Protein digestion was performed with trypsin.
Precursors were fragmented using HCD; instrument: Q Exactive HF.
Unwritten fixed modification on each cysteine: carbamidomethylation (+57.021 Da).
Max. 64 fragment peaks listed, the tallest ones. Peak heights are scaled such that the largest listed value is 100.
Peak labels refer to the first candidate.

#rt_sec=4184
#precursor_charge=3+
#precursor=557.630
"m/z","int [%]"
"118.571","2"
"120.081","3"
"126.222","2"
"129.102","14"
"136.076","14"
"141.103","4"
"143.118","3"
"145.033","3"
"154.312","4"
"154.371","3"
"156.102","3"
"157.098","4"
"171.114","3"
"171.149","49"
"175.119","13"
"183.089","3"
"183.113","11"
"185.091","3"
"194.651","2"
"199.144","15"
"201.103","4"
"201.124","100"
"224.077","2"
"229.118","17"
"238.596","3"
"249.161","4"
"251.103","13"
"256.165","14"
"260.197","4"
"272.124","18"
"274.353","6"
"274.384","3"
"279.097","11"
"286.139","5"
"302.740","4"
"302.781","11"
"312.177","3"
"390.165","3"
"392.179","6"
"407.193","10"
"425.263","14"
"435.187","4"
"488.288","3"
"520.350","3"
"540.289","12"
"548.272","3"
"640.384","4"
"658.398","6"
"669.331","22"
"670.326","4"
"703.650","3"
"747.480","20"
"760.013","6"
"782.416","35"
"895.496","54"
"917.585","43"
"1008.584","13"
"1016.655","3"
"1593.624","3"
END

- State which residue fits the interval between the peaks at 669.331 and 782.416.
  Delta = 113.085; match: leucine or isoleucine (L/I) (residue mass 113.084).

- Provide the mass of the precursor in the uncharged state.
  Result 1669.868 Da; calc: (m/z − 1.00728) × 3.

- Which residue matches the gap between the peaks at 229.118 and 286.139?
  Subtraction gives 57.021, which matches the residue mass of glycine (G) (57.021).

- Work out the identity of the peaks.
  y1 (175.119), y2 (312.177), y3 (425.263), y4 (540.289), y5 (669.331), y6 (782.416), y7 (895.496), y8 (1008.584), b2 (229.118), b3 (286.139), a2 (201.124), GV-CO internal (129.102), LG-CO internal (143.118), GV internal (157.098), LG internal (171.114), DY-CO internal (251.103), GVD internal (272.124), DY internal (279.097), DYI internal (392.179), GVDY internal (435.187), immonium Y (136.076)

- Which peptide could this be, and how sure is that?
  * DLGVDYILLEDLHR (confidence 99%)
Probably co-isolated: VVGLGGIFLIK (2+), giving b2 (199.144), b3 (256.165), y2 (260.197), y4 (520.350), y7 (747.480), y9 (917.585), y10 (1016.655)